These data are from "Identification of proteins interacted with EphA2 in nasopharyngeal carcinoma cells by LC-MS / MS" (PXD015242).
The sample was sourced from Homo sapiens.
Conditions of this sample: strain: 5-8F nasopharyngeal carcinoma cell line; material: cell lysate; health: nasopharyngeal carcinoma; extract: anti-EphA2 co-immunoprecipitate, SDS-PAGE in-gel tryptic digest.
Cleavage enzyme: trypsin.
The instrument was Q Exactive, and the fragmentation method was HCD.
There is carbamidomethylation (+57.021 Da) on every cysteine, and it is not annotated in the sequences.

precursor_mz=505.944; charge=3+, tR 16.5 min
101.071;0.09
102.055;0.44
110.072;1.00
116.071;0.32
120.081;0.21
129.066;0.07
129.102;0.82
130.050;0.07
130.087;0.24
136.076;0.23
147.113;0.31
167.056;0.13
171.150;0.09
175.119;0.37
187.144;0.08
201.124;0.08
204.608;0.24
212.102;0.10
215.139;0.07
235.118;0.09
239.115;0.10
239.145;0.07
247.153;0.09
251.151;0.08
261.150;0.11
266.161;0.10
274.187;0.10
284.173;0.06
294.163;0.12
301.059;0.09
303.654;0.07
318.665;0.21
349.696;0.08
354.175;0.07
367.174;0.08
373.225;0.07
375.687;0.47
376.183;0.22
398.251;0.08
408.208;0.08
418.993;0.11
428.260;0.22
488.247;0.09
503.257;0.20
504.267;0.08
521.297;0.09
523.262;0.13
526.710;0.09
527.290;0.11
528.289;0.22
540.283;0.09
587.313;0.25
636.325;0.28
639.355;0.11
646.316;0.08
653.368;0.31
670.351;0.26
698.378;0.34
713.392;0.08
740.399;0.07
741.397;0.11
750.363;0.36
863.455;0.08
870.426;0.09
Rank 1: RHNLDNLLQQHK
Posterior probability: 0.99
Modified residues: none
Calculated mass: 1514.8066 Da
Intensity explained: 48%
Cleavages seen: 9 of 11
Explained peaks: 101.071 imm Q, 110.072 imm H, 129.102 y1-H2O, 130.087 y1-NH3, 147.113 y1, 204.608 b3^2, 261.150 b4^2, 266.161 y2-H2O, 284.173 y2, 294.163 b2, 318.665 b5^2, 367.174 b6-NH3^2, 375.687 b6^2, 408.208 b3, 504.267 b4-NH3, 521.297 b4, 523.262 y4-NH3, 540.283 y4, 636.325 b5, 653.368 y5, 750.363 b6, 863.455 b7